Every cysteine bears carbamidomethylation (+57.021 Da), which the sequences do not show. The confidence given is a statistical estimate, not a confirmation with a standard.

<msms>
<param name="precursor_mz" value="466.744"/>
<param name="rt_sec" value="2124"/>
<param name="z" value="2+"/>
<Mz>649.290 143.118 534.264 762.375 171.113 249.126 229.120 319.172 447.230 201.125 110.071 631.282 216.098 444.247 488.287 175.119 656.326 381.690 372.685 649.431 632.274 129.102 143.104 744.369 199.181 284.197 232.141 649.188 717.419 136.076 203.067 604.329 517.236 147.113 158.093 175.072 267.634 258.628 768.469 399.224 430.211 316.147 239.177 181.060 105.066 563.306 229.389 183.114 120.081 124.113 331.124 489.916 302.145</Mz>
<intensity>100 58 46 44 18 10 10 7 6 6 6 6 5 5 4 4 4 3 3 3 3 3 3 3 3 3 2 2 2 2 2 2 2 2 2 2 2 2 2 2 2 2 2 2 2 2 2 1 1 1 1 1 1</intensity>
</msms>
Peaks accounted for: y1 +R (175.119), y2 +G (232.141), y3 +S (319.172), y4 +Q (447.230), y5 +S (534.264), y5^2 (267.634), y6 +D (649.290), y7 +I (762.375), y7^2 (381.690), b2 +GL (171.113), b3 +I (284.197), b4 +D (399.224), y1-17 (158.093), y3-17 (302.145), y5-17 (517.236), y5-18^2 (258.628), y6-18 (631.282), y6-18^2 (316.147), y7-18 (744.369), y7-18^2 (372.685), a2 (143.118), int(DS-28) (175.072), int(ID-28) (201.125), int(DS) (203.067), int(SQ) (216.098), int(ID) (229.120), int(DSQ) (331.124)
Call: GLIDSQSGR (99%)
PTMs: none; Calculated monoisotopic mass: 931.4723 Da; Share of listed intensity explained: 83%; Neutral mass: 931.473 Da; Order not fixed by the main ion series: G1-L2

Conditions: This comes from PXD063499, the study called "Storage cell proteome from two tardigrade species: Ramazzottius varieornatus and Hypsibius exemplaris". Species listed for the study: Ramazzottius varieornatus and Hypsibius exemplaris. Experimental condition: material: storage cells; treatment: starved 48 h. Proteins were digested with trypsin. Fragmentation: HCD; instrument: Orbitrap Exploris 480.